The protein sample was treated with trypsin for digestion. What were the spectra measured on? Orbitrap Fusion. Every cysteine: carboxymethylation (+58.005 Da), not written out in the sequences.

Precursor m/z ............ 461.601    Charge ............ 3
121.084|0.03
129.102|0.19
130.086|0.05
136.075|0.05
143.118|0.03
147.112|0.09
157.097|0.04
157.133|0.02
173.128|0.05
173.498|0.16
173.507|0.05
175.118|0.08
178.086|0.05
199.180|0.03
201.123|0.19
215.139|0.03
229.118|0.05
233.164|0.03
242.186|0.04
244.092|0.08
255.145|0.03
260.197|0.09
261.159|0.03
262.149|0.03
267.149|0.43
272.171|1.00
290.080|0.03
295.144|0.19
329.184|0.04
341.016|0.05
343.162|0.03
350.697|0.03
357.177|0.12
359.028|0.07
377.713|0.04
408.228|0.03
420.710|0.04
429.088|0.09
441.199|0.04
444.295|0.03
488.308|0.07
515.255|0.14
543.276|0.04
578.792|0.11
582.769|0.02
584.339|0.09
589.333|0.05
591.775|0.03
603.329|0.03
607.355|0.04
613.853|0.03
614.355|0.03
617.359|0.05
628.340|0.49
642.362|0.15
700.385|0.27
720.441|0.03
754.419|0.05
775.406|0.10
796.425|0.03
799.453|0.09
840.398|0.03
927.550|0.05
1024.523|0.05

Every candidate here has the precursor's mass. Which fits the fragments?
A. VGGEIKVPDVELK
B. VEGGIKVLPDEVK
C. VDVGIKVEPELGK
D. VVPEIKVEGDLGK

The answer is A. The counts of b and y ions that match are 13 for A, 9 for B, 2 for C and 2 for D.

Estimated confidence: very high
Explained peaks:
a2 129.102
y1-17 130.086
y1 147.112
b2 157.097
y2-18 242.186
internal GGE 244.092
y2 260.197
b4 343.162
y6^2+ 350.697
internal GGEI 357.177
internal PDVE 441.199
y4 488.308
b6 584.339
y5 603.329
y11^2+ 613.853
y11^2+ M+1 614.355
y12^2+ 642.362
y6 700.385
y7 799.453
y8 927.550